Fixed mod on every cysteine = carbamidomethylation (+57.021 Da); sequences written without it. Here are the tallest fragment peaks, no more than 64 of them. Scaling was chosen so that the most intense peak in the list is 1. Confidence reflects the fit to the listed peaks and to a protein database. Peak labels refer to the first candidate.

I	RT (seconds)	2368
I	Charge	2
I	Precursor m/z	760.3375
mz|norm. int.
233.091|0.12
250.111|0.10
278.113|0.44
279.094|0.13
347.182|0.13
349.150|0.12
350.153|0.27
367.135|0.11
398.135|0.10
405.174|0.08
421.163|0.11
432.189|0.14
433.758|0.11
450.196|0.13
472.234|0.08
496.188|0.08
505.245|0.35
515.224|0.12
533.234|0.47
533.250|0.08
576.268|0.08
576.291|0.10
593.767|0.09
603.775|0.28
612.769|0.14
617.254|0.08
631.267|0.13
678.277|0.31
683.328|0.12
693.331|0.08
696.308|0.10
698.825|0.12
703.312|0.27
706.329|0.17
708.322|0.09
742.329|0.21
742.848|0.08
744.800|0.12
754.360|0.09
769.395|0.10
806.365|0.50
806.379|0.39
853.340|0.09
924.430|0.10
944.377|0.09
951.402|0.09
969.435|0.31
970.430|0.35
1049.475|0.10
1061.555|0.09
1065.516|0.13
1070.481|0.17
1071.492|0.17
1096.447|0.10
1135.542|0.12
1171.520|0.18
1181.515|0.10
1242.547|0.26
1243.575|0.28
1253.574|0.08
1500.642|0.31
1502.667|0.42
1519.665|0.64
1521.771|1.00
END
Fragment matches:
p	1519.67
y7	806.37
b5-H2O	533.23
b2	278.11
y4	505.25
y8 13C	970.43
y8	969.44
y12 2+	703.31
y11	1242.55
y10	1171.52
y9	1070.48
y9 13C	1071.49
b4-H2O	432.19
y11-H2O 2+	612.77
b4	450.20
b3	349.15
b6-H2O	696.31
y8-H2O	951.40
y5	576.27
Sequence: NYATTYTEAN(+0.98)GWK
ID confidence: 0.95
Alternatives: none
Modifications: deamidation on N10 | Formula: C68H94N16O24 | Calculated monoisotopic mass: 1518.6627 Da | Organism: Flavobacterium johnsoniae

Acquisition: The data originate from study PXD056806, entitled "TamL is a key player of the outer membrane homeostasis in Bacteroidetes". The sample was sourced from Flavobacterium johnsoniae. Sample conditions: medium: CYE medium. The proteins underwent trypsin digestion. Mass spectrometer: timsTOF Pro.